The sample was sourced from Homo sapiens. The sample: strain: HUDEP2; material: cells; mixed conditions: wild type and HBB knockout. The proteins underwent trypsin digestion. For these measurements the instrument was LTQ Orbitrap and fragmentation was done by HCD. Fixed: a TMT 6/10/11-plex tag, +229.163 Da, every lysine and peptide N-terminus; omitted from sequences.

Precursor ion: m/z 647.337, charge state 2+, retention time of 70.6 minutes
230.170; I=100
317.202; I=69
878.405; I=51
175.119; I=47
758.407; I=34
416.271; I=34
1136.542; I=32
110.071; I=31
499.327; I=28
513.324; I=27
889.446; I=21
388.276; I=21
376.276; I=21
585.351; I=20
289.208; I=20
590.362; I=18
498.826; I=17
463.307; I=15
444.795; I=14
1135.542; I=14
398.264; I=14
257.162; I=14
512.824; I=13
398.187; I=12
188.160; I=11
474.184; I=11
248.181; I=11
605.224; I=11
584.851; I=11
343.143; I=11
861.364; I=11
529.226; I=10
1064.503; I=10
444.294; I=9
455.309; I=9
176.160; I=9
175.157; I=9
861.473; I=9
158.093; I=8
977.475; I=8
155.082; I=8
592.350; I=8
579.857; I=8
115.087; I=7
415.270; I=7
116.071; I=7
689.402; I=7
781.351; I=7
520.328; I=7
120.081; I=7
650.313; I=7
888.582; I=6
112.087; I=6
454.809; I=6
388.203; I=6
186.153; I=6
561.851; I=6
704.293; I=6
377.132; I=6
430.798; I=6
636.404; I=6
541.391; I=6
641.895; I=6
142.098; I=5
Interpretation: SVPMGGMMVR
Conf.: 0.99
Theoretical neutral mass: 1292.6606 Da | Explained intensity: 53% | Cleavages seen: 7 of 9 | Protein: Proteasome subunit beta type-6 (PSMB6, P28072) | Organism: Homo sapiens | Specificity: one end was not made by the enzyme | Order taken from the database: M8-V9
Ion assignments: {"112.087": "immonium R-NH3", "158.093": "y1-NH3", "175.119": "y1", "230.170": "tag ion", "257.162": "y2-NH3", "289.208": "a1", "317.202": "b1", "343.143": "int. PMGG", "377.132": "int. MGGM", "388.203": "y3-NH3", "388.276": "a2", "398.264": "b2-H2O", "416.271": "b2", "474.184": "int. PMGGM", "513.324": "b3", "605.224": "int. PMGGMM", "650.313": "y6", "758.407": "b6", "781.351": "y7", "878.405": "y8", "889.446": "b7", "977.475": "y9"}